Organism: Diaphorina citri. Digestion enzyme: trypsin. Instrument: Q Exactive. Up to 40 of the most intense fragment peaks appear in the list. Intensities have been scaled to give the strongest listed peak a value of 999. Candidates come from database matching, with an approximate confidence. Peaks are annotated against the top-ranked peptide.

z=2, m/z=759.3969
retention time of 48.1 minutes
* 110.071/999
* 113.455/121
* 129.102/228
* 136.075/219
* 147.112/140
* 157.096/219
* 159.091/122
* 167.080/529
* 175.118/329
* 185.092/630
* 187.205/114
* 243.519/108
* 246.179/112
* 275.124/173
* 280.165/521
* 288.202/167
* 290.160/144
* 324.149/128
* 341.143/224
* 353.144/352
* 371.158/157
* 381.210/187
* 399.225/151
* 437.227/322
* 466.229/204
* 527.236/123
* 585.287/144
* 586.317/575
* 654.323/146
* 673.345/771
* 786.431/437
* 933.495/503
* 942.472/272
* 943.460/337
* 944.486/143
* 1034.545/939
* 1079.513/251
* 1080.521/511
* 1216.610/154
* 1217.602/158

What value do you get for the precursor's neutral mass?
That works out to 1516.779 Da: (m/z − 1.00728) × 2.

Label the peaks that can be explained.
{"y1": 147.112, "y2": 246.179, "y5": 586.317, "y6": 673.345, "y7": 786.431, "y8": 933.495, "y9": 1034.545, "b4": 371.158, "b6": 585.287, "y1-H2O": 129.102, "b4-H2O": 353.144, "b5-H2O": 466.229, "int PDQ": 341.143}

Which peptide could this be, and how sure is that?
ADPSITFISPDQVK, probability 99%

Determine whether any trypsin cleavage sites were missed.
The peptide contains none.

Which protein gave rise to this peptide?
Lachesin-like (LOC103507544, A0A1S3CY61), residues 25 to 38.

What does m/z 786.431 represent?
m/z 786.431 represents y7, namely the last 7 residues (ISPDQVK), charge 1+.

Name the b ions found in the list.
b4 and b6.